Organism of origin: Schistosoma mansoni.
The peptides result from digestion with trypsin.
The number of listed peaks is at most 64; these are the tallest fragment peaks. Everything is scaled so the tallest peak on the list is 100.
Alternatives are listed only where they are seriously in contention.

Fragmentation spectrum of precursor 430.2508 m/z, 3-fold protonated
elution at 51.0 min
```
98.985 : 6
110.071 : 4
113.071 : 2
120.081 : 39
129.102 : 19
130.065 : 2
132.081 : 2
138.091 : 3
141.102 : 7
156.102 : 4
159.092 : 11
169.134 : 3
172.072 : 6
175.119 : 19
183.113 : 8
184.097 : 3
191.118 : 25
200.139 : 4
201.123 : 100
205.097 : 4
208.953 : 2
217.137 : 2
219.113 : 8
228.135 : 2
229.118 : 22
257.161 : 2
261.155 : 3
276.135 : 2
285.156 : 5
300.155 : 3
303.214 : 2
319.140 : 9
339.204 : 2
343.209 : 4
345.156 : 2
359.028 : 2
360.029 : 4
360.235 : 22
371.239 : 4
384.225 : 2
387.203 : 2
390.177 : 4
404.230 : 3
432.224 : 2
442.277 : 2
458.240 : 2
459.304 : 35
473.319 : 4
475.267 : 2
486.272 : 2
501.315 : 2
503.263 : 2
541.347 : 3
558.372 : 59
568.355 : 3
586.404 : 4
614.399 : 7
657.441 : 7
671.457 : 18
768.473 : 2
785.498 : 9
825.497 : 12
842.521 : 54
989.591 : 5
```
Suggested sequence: DLAFGNIVVGKR (high)
Mass error: +0.5 ppm; Bond coverage: 10 of 11; Protein: Glucose transport protein (GTP1, Q26579); Protein's organism: Schistosoma mansoni; Order not shown by the fragments: D1-L2
Annotated peaks:
201.123: a(2)
558.372: y(5)
842.521: y(8)
120.081: Imm-F
459.304: y(4)
191.118: int(AF-CO)
229.118: b(2)
360.235: y(3)
175.119: y(1)
671.457: y(6)
825.497: y(8)-NH3
785.498: y(7)
319.140: int(FGN)
219.113: int(AF)
172.072: int(GN)
989.591: y(9)
285.156: int(GNI)
200.139: int(NI-CO)
343.209: y(3)-NH3
390.177: int(AFGN)
205.097: int(FG)
300.155: b(3)
541.347: y(5)-NH3
442.277: y(4)-NH3
303.214: y(2)
228.135: int(NI)
432.224: int(FGNI)
276.135: int(AFG)
384.225: int(GNIV)
768.473: y(7)-NH3